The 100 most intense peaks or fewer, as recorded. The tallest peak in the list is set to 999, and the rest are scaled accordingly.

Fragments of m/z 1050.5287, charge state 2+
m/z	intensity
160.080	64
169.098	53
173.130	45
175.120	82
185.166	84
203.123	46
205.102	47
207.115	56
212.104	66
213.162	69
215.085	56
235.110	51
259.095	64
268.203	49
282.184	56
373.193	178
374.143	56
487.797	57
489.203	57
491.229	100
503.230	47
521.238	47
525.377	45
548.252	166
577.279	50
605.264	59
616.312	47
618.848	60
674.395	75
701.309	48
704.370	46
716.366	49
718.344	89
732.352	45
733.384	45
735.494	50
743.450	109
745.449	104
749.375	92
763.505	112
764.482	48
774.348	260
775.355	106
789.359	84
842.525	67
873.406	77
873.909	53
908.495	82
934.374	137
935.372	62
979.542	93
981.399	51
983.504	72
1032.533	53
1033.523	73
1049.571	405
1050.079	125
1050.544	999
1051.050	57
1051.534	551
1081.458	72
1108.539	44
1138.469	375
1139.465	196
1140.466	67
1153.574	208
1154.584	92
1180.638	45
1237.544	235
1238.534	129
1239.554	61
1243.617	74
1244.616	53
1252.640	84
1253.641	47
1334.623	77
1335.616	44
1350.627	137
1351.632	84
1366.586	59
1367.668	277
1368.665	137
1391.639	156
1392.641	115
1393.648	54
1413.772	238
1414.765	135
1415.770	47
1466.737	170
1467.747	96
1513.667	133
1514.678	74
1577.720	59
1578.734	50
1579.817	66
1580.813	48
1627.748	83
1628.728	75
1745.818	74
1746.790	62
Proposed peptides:
1. SFANTLVDVC(pam)AYAGSGNVLK (40%)
Precursor neutral mass: 2099.043 Da
Fragment matches: y7 = 674.395; y9 = 908.495; y11 = 1153.574; y12 = 1252.640; y13 = 1367.668; y14 = 1466.737; y15 = 1579.817; b2 = 235.110; b5 = 521.238; b7 = 733.384; b16 = 1627.748; y13-NH3 = 1350.627; b5-H2O = 503.230; b6-H2O = 616.312; b7-NH3 = 716.366; a2 = 207.115; y11 M+1 = 1154.584; y12 M+1 = 1253.641; y13-NH3 M+1 = 1351.632; y13 M+1 = 1368.665; y14 M+1 = 1467.747; y15 M+1 = 1580.813

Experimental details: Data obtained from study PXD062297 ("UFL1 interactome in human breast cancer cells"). The sample originates from Homo sapiens. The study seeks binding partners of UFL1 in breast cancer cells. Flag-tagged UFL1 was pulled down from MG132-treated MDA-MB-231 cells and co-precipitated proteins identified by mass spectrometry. Recorded for this sample: strain: MDA-MB-231; material: cells; genotype: stable expression of Flag-UFL1; treatment: MG132; anti-Flag pull-down of Flag-UFL1; time: 6 h MG132; extract: anti-Flag immunoprecipitate, in-gel tryptic digest. The digestion used trypsin. Acquisition: HCD on Q Exactive.